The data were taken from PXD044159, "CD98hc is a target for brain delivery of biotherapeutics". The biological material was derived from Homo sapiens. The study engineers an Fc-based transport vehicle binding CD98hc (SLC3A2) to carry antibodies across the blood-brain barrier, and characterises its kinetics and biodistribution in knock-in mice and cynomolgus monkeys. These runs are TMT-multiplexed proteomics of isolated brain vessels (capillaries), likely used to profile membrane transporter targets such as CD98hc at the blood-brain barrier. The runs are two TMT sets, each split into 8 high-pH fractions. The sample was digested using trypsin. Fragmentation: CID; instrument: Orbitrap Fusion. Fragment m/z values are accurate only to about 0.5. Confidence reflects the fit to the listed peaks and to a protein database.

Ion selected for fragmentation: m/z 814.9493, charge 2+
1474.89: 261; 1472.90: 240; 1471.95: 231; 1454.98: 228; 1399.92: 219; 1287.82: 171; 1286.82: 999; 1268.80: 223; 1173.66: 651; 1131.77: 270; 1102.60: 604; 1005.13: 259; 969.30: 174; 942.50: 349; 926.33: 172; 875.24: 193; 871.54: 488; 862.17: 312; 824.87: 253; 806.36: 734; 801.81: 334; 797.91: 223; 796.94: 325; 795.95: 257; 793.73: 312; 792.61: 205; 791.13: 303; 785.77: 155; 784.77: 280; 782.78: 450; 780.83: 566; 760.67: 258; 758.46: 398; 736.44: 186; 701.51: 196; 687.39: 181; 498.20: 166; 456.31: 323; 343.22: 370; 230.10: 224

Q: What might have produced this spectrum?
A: (+229.16)-ILAC(+57.02)APLYHWR 99%

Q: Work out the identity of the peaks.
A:
- y3, 498.20
- y6, 871.54
- y7, 942.50
- y8, 1102.60
- y9, 1173.66
- y10, 1286.82
- b2, 456.31
- b4, 687.39
- b5, 758.46
- b8, 1131.77
- b9, 1268.80
- b10, 1454.98
- b1 or y2-18, 343.22
- precursor-18^2, 806.36
- y10 13C, 1287.82

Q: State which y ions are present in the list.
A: y3, y6, y7, y8, y9 and y10.

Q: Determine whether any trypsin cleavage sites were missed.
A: None.